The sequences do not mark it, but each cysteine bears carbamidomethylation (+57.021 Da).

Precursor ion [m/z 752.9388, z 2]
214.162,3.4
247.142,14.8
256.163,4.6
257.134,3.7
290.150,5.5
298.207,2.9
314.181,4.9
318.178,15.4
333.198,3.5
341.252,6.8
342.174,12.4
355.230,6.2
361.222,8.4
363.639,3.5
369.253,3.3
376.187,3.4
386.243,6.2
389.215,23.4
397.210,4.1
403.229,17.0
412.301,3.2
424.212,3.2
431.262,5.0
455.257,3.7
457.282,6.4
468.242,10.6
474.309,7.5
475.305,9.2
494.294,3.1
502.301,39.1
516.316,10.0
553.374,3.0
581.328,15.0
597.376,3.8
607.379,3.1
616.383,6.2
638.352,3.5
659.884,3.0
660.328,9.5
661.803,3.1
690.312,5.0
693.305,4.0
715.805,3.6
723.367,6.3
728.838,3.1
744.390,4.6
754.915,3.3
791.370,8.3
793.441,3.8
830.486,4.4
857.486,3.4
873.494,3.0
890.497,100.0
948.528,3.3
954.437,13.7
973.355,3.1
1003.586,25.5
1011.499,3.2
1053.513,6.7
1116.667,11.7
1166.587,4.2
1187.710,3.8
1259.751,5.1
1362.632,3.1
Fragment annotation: 494.29 -> y4, 607.38 -> y5, 793.44 -> y7, 890.50 -> y8, 1003.59 -> y9, 1116.67 -> y10, 1187.71 -> y11, 247.14 -> b2, 318.18 -> b3, 389.22 -> b4, 502.30 -> b5, 597.38 -> b6-H2O, 361.22 -> a4, 474.31 -> a5, 256.16 -> internal-AAL, 290.15 -> internal-FAA, 397.21 -> internal-IPGE, 468.24 -> internal-PGELA, 581.33 -> internal-PGELAL
Candidate peptides:
1) VFAALIPGELALYK 99%
Mods: none
Chemical formula: C74H117N15O18
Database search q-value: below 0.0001
Organism: Mus musculus
Order taken from the database: V1-F2, G8-E9, A11-K14

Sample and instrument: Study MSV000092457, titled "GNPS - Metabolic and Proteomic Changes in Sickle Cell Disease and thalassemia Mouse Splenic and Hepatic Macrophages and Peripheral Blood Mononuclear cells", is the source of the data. Sample organism: Mus musculus. Conditions of this sample: material: spleen macrophages; health: beta-thalassemia; genotype: Hbbth3/+ (heterozygous beta1/beta2 globin deletion). Protease for the digest: trypsin. Instrument of acquisition: timsTOF Pro 2.